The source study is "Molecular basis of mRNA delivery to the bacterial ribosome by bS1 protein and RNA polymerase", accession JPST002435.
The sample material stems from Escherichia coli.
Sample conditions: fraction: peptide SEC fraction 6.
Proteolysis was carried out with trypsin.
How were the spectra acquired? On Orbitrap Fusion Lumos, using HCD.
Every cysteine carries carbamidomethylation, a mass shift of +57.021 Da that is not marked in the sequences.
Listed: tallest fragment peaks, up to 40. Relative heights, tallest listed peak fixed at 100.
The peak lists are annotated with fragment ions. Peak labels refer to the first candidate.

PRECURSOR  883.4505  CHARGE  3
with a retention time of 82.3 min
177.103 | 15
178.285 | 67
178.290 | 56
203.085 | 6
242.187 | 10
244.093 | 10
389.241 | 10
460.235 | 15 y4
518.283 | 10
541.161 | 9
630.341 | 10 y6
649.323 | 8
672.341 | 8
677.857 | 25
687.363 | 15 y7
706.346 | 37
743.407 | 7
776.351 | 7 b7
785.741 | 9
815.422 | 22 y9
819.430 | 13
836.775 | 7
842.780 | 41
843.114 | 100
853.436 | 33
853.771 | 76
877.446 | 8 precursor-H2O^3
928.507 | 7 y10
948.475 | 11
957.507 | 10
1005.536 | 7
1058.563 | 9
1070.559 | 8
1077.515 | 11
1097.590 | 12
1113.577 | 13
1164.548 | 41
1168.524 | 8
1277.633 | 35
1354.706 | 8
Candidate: SMDVETISTGSLSLDIALGAGGLPMGR (prob. 60%)
Neutral mass: 2647.330 Da
Probable co-eluting peptide: AMLQDIATLTGGTVISEEIGMELEK/3 at m/z 883.79, with 203.085: b2, 389.241: y3, 518.283: y4, 649.323: y5, 672.341: b6, 706.346: y6, 819.430: y7, 948.475: y8, 957.507: b9, 1058.563: b10, 1077.515: y9, 1164.548: y10, 1277.633: y11